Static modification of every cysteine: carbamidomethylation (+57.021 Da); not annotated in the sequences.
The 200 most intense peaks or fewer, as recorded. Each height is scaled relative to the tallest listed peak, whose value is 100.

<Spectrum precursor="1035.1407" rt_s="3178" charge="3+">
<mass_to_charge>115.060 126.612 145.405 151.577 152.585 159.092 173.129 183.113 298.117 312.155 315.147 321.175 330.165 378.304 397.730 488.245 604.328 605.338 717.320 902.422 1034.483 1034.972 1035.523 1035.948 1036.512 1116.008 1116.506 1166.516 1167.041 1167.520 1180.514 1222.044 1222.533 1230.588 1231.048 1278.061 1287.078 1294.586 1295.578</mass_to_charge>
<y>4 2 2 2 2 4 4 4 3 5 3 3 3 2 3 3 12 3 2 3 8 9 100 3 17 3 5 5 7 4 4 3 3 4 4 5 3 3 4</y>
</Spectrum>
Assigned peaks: {"321.175": "y3 +SSK", "604.328": "y6 +PSV", "1294.586": "y13", "902.422": "y18^2+", "1116.008": "y21^2+ +YTY", "1166.516": "y22^2+ +T", "330.165": "b3 +VTE", "1222.044": "y23-17^2+", "183.113": "b2-18", "312.155": "b3-18", "173.129": "a2", "159.092": "imm W", "1116.506": "y21^2+ isotope", "1295.578": "y13 isotope"}
Sequences that fit: {"VTEWQQTYTYDSGIHSGAN[+0.9840]TCVPSVSSK": 0.80}
Measured neutral mass: 3102.400 Da

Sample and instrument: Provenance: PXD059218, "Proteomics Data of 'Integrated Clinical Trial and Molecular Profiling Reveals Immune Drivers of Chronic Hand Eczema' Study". The sample is from Homo sapiens. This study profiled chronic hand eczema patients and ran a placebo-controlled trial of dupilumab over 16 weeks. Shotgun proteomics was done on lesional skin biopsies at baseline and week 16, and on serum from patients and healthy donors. Recorded for this sample: material: skin. Digestion of the proteins employed trypsin. Data were collected with HCD fragmentation on Orbitrap Exploris 480.